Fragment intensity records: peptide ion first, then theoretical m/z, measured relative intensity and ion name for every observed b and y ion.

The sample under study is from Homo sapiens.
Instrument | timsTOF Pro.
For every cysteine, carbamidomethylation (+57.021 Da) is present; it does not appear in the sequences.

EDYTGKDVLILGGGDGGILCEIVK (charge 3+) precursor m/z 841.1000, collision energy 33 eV
(1387.725,21) y14
(1274.641,29) y13
(1247.652,37) b11
(1217.620,38) y12
(1160.598,6) y11
(1138.559,37) b22²⁺
(1134.568,32) b10
(1103.577,18) y10
(1021.484,36) b9
(1017.496,42) b20²⁺
(988.550,28) y9
(931.528,32) y8
(908.400,36) b8
(880.939,35) b18²⁺
(874.507,29) y7
(824.397,38) b17²⁺
(767.375,25) b15²⁺
(761.423,88) y6
(694.366,38) y14²⁺
(648.339,49) y5
(637.824,62) y13²⁺
(624.330,100) b11²⁺
(567.787,68) b10²⁺
(509.188,10) b4
(488.308,28) y4
(408.140,43) b3

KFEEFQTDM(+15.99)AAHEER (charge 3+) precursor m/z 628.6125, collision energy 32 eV
(1203.506,60) y10
(1075.447,33) y9
(1025.457,18) b8
(910.430,37) b7
(878.368,37) y14²⁺
(859.373,71) y7
(809.383,37) b6
(804.833,83) y13²⁺
(712.337,60) y6
(675.791,35) y11²⁺
(641.300,35) y5
(570.263,87) y4
(534.256,32) b4
(433.204,54) y3
(430.190,44) y7²⁺
(304.162,51) y2
(285.635,100) y4²⁺

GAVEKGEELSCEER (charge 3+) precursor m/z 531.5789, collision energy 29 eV
(1108.458,6) y9
(1051.436,68) y8
(922.393,81) y7
(800.378,60) b8
(793.351,89) y6
(732.835,86) y12²⁺
(683.301,6) y11²⁺
(680.267,91) y5
(671.336,50) b7
(618.780,100) y10²⁺
(593.235,84) y4
(542.293,58) b6
(433.204,86) y3

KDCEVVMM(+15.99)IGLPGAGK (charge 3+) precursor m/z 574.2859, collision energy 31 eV
(1009.415,15) b8
(862.380,65) b7
(859.471,52) y9
(731.339,100) b6
(712.435,38) y8
(659.349,47) y13²⁺
(632.271,75) b5
(599.351,55) y7
(533.202,62) b4
(430.239,78) y9²⁺
(429.246,70) y5
(332.193,74) y4
(316.639,78) b5²⁺

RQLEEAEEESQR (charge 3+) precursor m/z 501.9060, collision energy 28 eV
(977.417,100) y8
(856.416,52) b7
(848.374,43) y7
(777.337,33) y6
(656.336,88) b5
(648.295,74) y5
(527.294,77) b4
(519.252,59) y4
(398.251,81) b3
(390.210,58) y3

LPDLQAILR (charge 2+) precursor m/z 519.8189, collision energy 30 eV
(925.547,28) y8
(828.494,66) y7
(713.467,100) y6
(600.383,71) y5
(472.324,40) y4
(326.171,4) b3
(288.203,40) y2

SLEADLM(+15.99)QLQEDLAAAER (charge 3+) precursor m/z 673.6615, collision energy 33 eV
(1390.663,52) y12
(1274.593,16) b11
(1145.551,57) b10
(1115.569,20) y10
(1017.492,36) b9
(1002.485,37) y9
(904.408,39) b8
(874.427,99) y8
(776.349,41) b7
(752.377,60) y13²⁺
(745.384,50) y7
(630.357,69) y6
(629.314,100) b6
(558.288,53) y10²⁺
(517.273,62) y5
(516.230,32) b5
(501.746,10) y9²⁺
(446.236,45) y4
(401.203,29) b4
(375.199,58) y3
(304.162,73) y2

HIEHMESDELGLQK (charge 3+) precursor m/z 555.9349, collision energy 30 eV
(1149.546,54) y10
(1108.436,23) b9
(979.394,29) b8
(777.335,35) b6
(696.317,76) b12²⁺
(648.292,97) b5
(643.806,63) y11²⁺
(639.775,27) b11²⁺
(611.264,63) b10²⁺
(554.722,71) b9²⁺
(517.252,39) b4
(490.201,67) b8²⁺
(445.277,89) y4
(432.687,100) b7²⁺
(389.171,45) b6²⁺

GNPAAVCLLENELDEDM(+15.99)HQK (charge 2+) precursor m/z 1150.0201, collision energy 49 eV
(1516.658,79) y12
(1274.532,25) y10
(896.466,42) b9
(783.382,100) b8
(510.267,87) b6
(412.230,88) y3
(411.199,61) b5

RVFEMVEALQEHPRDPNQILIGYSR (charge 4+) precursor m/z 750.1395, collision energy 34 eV
(1332.662,80) b11
(1145.573,34) b19²⁺
(1075.560,97) b9
(961.995,51) y16²⁺
(897.966,58) y15²⁺
(891.439,100) b7
(764.915,72) y13²⁺
(762.397,81) b6
(735.364,66) b12²⁺
(708.404,91) y6
(666.834,87) b11²⁺
(663.328,60) b5
(595.320,33) y5
(482.236,68) y4

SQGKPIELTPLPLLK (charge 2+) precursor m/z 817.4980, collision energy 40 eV
(1487.883,44) b14
(1418.898,66) y13
(1374.799,60) b13
(1233.782,52) y11
(1164.662,44) b11
(1023.645,56) y9
(954.525,44) b9
(894.602,34) y8
(853.478,100) b8
(781.518,77) y7
(740.394,50) b7
(680.471,85) y6
(611.351,69) b6
(470.334,83) y4
(401.214,73) b4
(373.281,39) y3
(216.098,61) b2

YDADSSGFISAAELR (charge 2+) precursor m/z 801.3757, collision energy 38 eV
(1252.617,40) y12
(1137.590,49) y11
(1050.558,50) y10
(963.526,100) y9
(906.504,38) y8
(759.436,62) y7
(646.352,52) y6
(552.194,42) b5
(488.283,44) y4

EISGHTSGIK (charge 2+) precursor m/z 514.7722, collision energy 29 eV
(899.495,47) y9
(786.410,69) y8
(769.348,61) b8
(699.378,33) y7
(642.357,50) y6
(524.246,15) b5
(505.298,77) y5
(317.218,100) y3